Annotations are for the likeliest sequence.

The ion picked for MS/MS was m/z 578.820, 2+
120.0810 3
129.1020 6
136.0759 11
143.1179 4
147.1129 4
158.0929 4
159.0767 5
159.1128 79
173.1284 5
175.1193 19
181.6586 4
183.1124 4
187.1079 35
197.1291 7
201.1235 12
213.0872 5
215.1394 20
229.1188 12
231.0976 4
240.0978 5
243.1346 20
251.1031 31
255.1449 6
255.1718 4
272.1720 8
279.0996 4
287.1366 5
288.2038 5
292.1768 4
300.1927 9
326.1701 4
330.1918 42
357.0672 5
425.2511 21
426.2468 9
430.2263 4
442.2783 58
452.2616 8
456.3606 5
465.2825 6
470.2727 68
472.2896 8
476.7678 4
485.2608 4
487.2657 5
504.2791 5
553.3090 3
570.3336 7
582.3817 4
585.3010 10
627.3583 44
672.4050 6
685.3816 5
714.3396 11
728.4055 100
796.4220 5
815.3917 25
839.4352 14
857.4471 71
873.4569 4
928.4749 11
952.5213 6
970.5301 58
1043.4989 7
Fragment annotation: y1 +R at 175.12, y2 +L at 288.20, y4 +PG at 442.28, y5 +Q at 570.33, y6 +G at 627.36, y7 +T at 728.41, y8 +E at 857.45, y9 +L at 970.53, b2 +SV at 187.11, b3 +L at 300.19, y1-NH3 at 158.09, y4-NH3 at 425.25, y5-NH3 at 553.31, y8-H2O at 839.44, y9-H2O at 952.52, y9-H2O(2+) at 476.77, a2 at 159.11, TG internal at 159.08, ET-H2O internal at 213.09, LE-CO internal at 215.14, ET internal at 231.10, LE internal at 243.13, TGQ internal at 287.14
Sequence: SVLETGQPGLR
Chance of being right: 99%
Modified residues: none; Chemical formula: C49H85N15O17; Calculated mass: 1155.6248 Da; Explained intensity: 60%; Bonds covered: 8 of 10; Source protein: Proteasome-associated ATPase (mpa, P9WQN5); Residues: 533-543

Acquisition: The sample was taken from Mycobacterium tuberculosis H37Rv. Digestion enzyme: trypsin. The spectra were recorded on Orbitrap Eclipse.